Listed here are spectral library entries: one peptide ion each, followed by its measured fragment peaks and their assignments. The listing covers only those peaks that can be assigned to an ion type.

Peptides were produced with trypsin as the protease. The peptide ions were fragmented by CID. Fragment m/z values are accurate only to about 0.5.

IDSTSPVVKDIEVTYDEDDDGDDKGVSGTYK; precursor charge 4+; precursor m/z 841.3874
486.29 : 3 [b5-H2O]
693.73 : 9 [y19+++]
711.30 : 4 [y7]
799.46 : 3 [b8]
801.18 : 11 [y15++]
824.34 : 10 [b15++]
858.59 : 25 [y16++]
940.13 : 54 [y17++]
954.14 : 65 [y26+++ or y9]
983.18 : 29 [y27+++]
990.75 : 58 [y18++]
1016.91 : 15 [y28+++]
1042.45 : 5 [b10]
1045.84 : 100 [y29+++]
1078.16 : 10 [y30-H2O+++ or y30-NH3+++]
1084.27 : 36 [y30+++]
1104.91 : 17 [y20++]
1126.60 : 3 [y11]
1155.63 : 3 [b11]
1284.72 : 3 [b12]
Match confidence: very strong, 99%

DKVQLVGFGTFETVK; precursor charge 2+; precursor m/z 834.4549
343.09 : 12 [b3]
567.33 : 10 [b5-NH3]
666.40 : 40 [b6-NH3]
683.56 : 25 [b6]
684.47 : 11 [b6 M+1]
713.07 : 18 [y13++]
781.51 : 27 [y7]
825.58 : 10 [prec-H2O++]
870.56 : 13 [b8-NH3]
928.56 : 19 [y8]
985.58 : 100 [y9]
986.67 : 37 [y9 M+1]
1084.77 : 73 [y10]
1085.66 : 43 [y10 M+1]
1198.06 : 40 [y11]
1325.90 : 21 [y12]
1425.02 : 17 [y13]
1425.95 : 15 [y13 M+1]
Match confidence: very strong, 99%

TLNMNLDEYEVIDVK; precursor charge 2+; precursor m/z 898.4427
361.25 : 32 [y3]
670.45 : 31 [b6-NH3]
687.54 : 41 [b6]
702.46 : 25 [y6]
791.49 : 55 [y13++]
802.53 : 27 [b7]
865.56 : 48 [y7]
866.62 : 22 [y7 M+1]
994.53 : 34 [y8]
1109.62 : 100 [y9]
1110.46 : 69 [y9 M+1]
1222.72 : 75 [y10]
1336.71 : 75 [y11]
1337.76 : 40 [y11 M+1]
1417.66 : 24 [b12-H2O]
1435.74 : 22 [b12]
1581.95 : 22 [y13]
Match confidence: very strong, 99%

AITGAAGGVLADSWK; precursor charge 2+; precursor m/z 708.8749
467.47 : 10 [b6-H2O]
485.42 : 16 [b6]
535.27 : 21 [y4]
606.45 : 30 [y5]
608.08 : 47 [y13-H2O++]
617.05 : 100 [y13++]
698.44 : 31 [b9]
699.99 : 69 [prec-H2O++]
719.54 : 25 [y6]
720.71 : 15 [y6 M+1]
811.65 : 10 [b10]
818.51 : 21 [y7]
882.58 : 17 [b11]
932.63 : 44 [y9]
933.60 : 30 [y9 M+1]
1232.82 : 15 [y13]
1233.91 : 10 [y13 M+1]
Match confidence: very strong, 99%

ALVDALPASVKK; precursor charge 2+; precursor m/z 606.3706
185.09 : 6 [b2]
284.19 : 5 [b3]
371.22 : 13 [a4]
399.30 : 13 [b4]
442.35 : 5 [a5]
461.27 : 9 [y4]
464.97 : 11 [y9++]
470.36 : 15 [b5]
514.47 : 75 [y10++]
571.12 : 16 [y11++]
583.42 : 30 [b6]
597.19 : 34 [prec-H2O++]
629.41 : 100 [y6]
630.38 : 33 [y6 M+1]
742.55 : 28 [y7]
813.55 : 35 [y8]
814.62 : 17 [y8 M+1]
928.57 : 49 [y9]
929.64 : 17 [y9 M+1]
1027.69 : 16 [y10]
1028.60 : 11 [y10 M+1]
1065.70 : 5 [b11]
Match confidence: very strong, 99%